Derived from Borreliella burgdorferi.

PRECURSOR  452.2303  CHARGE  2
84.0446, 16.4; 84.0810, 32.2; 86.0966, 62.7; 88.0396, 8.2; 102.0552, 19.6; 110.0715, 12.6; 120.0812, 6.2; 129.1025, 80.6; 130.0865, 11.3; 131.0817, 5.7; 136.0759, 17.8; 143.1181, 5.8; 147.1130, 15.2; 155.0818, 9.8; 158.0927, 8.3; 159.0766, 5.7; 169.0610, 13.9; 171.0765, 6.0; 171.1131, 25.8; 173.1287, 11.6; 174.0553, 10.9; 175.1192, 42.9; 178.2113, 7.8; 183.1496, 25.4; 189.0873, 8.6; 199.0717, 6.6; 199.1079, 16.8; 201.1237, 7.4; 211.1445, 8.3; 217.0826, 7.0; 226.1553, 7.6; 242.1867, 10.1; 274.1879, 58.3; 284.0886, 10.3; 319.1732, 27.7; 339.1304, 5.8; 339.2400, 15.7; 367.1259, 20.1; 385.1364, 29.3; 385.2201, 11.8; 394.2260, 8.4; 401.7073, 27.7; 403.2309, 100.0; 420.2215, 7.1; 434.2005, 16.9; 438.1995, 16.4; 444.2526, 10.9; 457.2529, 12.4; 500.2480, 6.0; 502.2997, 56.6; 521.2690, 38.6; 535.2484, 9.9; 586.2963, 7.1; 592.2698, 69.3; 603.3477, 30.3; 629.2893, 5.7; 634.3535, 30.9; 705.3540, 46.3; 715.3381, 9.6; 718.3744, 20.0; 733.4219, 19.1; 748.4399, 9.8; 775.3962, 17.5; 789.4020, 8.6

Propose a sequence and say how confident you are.
[Acetyl]-GVLS[Phospho]LHR
Certainty: strong
Not ruled out: none in contention

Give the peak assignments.
175.1192 [y1], 705.3540 [y5], 199.1079 [b2], 592.2698 [b5], 158.0927 [y1-NH3], 171.1131 [a2], 403.2309 [precursor-H3PO4 2+], 86.0966 [Imm-L/I], 110.0715 [Imm-H]

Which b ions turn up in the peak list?
b2 and b5.

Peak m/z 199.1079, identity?
At m/z 199.1079 the ion is b2, which denotes the first 2 residues (GV), charge 1+.

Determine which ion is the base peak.
The ion precursor-H3PO4 2+ gives the peak at m/z 403.2309; it corresponds to the whole peptide after loss of phosphoric acid.